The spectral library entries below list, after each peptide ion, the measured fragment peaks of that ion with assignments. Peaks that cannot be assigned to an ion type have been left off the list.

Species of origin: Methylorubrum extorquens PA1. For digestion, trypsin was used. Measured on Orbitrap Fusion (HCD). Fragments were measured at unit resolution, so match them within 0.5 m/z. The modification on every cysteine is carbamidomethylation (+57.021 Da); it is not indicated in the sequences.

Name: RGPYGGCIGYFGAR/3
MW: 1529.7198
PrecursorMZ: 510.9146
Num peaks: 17
120.2 135 imm F
136.2 394 imm Y
175.1 156 y1
228.1 301 y2-H2O
303.3 435 y3
375.0 89 b7 2+
450.2 468 y4
588.4 224 b6
613.4 268 y5
614.4 102 y5 13C
643.8 95 b12 2+
670.4 999 y6
671.4 408 y6 13C
748.4 401 b7
783.7 171 y7
784.6 106 y7 13C
918.5 146 b9
How sure: firm

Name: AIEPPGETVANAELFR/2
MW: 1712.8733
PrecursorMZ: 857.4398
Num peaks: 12
175.0 30 y1
185.2 73 b2
314.3 22 b3
652.5 90 y12 2+
692.0 43 y13-H2O 2+
701.0 999 y13 2+
749.4 24 y6
919.6 25 y8
1020.7 34 y9
1021.7 16 y9 13C
1206.7 21 y11
1303.8 40 y12
How sure: good

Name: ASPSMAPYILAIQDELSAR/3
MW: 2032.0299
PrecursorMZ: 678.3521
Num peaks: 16
136.1 361 imm Y
157.1 223 y1-H2O
159.1 392 b2
256.2 363 b3
333.0 388 y3
446.3 320 y4
459.8 258 b9 2+
545.3 251 b6
558.3 294 y10 2+ or y5-NH3
575.4 417 y5
690.4 999 y6
745.0 340 y13 2+
818.5 912 y7
931.6 615 y8
1002.7 516 y9
1003.6 233 y9 13C
How sure: firm

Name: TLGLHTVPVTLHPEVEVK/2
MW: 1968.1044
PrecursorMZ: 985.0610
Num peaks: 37
272.2 44 b3
375.3 53 y3
474.4 74 y4
494.4 101 a5
522.4 161 b5
605.4 170 b6-H2O
606.5 33 b6-H2O 13C
623.4 170 b6
694.4 76 a7
700.5 359 y6
701.4 81 y6 13C
704.4 402 b7-H2O
705.5 76 b7-H2O 13C
722.4 344 b7
784.0 172 y14-H2O 2+
793.1 155 y14 2+
819.5 36 b8
837.6 69 y7
853.6 110 b16-H2O 2+
862.7 208 b16 2+
878.1 75 y16 2+
912.2 111 b17 2+
918.7 58 b9
976.2 442 precursor-H2O 2+
1002.6 70 b10-NH3
1051.7 38 y9
1132.8 48 b11
1241.8 37 a12
1247.7 999 y11
1248.7 226 y11 13C
1251.9 47 b12-H2O
1269.7 165 b12
1270.8 42 b12 13C
1346.9 154 y12
1347.8 46 y12 13C
1447.9 168 y13
1585.0 32 y14
How sure: firm